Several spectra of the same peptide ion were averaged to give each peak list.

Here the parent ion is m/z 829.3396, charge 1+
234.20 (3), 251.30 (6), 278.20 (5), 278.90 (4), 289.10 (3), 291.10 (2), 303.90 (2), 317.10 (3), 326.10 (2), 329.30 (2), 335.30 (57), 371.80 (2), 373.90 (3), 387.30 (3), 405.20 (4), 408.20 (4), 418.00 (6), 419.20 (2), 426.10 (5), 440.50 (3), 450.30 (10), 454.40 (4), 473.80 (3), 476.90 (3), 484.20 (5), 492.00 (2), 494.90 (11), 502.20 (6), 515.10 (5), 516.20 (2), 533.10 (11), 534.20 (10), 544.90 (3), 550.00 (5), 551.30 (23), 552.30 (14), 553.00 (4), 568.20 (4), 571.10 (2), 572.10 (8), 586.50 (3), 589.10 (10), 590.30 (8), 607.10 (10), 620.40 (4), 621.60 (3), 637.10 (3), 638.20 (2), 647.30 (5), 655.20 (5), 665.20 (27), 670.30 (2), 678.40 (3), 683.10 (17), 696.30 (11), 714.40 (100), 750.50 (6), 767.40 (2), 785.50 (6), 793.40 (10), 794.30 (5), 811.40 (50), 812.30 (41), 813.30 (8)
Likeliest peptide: DYTDGMK
Est. probability: 99%
Mods: none | Monoisotopic mass: 828.3324 Da | Backbone bonds with an ion: 4 of 6 | Protein match: Fumarate reductase iron-sulfur subunit (frdB, P0AC47) | Position in protein: 84-90
Explained peaks:
- 335.30: y3
- 450.30: y4
- 551.30: y5
- 714.40: y6
- 696.30: y6-H2O
- 665.20: b6-H2O
- 811.40: prec-H2O

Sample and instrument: Species: Escherichia coli. Method used for fragmentation: CID. Expect fragment mass errors of up to 0.5 m/z.